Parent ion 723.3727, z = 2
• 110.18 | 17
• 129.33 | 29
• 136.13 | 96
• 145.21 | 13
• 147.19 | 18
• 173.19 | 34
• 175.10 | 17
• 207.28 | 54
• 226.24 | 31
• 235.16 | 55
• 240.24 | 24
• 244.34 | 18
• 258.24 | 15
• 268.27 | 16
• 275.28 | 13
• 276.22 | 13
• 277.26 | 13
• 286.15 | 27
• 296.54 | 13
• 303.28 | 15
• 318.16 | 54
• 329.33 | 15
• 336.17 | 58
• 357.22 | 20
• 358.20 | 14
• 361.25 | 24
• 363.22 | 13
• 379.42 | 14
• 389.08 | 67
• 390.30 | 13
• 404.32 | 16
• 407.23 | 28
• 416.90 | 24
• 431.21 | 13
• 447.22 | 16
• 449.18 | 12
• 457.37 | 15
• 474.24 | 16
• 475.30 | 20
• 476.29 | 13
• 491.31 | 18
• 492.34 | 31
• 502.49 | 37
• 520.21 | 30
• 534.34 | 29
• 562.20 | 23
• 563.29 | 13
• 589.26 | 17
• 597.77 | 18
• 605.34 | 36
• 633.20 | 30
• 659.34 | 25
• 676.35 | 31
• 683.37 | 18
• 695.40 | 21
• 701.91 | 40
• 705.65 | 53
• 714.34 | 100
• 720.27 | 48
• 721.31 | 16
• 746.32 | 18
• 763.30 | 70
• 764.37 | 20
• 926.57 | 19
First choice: YATALYSAASK[+43.0058]EK
Chance of being right: 90%
PTMs: carbamylation on K11
Molecular formula: C64H100N16O22
Precursor error: +7.6 ppm
Explained intensity: 37%
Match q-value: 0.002
Species: Mus musculus
Precursor neutral mass: 1444.731 Da
Residues the ladder does not order: Y1-A2
Ion assignments:
mz,ion
147.19,y1
276.22,y2
447.22,y3
534.34,y4
605.34,y5
676.35,y6
763.30,y7
926.57,y8
235.16,b2
336.17,b3
407.23,b4
520.21,b5
683.37,b6
659.34,y6-NH3
318.16,b3-H2O
492.34,a5
714.34,p-H2O²⁺
764.37,y7+i

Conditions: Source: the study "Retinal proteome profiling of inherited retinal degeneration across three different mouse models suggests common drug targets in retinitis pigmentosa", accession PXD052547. The sample was taken from Mus musculus. Enzymatic digestion was performed using trypsin. How were the spectra acquired? On Orbitrap Fusion Lumos, using HCD. Fragment m/z values are accurate only to about 0.5.